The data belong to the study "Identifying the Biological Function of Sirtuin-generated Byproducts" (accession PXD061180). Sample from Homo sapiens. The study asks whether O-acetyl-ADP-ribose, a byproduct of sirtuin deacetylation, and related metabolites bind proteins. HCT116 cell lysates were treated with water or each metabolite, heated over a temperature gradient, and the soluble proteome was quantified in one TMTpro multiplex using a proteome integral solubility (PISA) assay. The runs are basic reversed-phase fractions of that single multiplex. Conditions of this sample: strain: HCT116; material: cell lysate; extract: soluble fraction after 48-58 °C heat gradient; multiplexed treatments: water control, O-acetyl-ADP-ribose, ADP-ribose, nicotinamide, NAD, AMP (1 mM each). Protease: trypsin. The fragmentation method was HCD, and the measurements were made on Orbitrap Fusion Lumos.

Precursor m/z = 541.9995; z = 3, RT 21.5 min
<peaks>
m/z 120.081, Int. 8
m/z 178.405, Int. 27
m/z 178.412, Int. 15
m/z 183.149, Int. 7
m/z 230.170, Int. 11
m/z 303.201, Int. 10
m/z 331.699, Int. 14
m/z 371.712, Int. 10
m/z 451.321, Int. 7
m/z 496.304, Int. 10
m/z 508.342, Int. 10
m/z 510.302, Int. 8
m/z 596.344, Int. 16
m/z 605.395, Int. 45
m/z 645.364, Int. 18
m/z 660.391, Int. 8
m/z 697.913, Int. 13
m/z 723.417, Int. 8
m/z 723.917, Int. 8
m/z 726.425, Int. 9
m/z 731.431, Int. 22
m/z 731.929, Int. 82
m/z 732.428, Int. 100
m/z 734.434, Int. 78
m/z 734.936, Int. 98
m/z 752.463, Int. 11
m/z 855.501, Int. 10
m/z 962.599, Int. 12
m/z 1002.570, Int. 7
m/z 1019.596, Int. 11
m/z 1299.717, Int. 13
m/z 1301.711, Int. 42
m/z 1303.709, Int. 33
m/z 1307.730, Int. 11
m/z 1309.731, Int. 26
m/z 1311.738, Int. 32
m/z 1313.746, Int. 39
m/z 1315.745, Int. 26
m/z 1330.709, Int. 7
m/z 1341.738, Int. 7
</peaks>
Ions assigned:
| m/z | ion |
|---|---|
| 451.321 | y1 |
| 508.342 | y2 |
| 605.395 | y3 |
| 303.201 | y3²⁺ |
| 752.463 | y4 |
| 962.599 | y6 |
| 331.699 | b3²⁺ |
| 1019.596 | b6 |
| 510.302 | b6²⁺ |
| 645.364 | b3-NH3 |
| 371.712 | b4-NH3²⁺ |
| 855.501 | b5-NH3 |
| 1002.570 | b6-NH3 |
| 120.081 | F immonium |
Plausible peptides:
1) (tmtpro)-SNRPIFPGK(tmtpro)	0.99
Modified residues: a TMTpro tag on the N-terminus and a TMTpro tag on K9; Elemental formula: C62[13C]14H124N16[15N]4O18; Monoisotopic mass: 1622.9754 Da; Precursor mass error: +0.8 ppm; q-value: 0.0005; Order taken from the database: S1-R3, P4-I5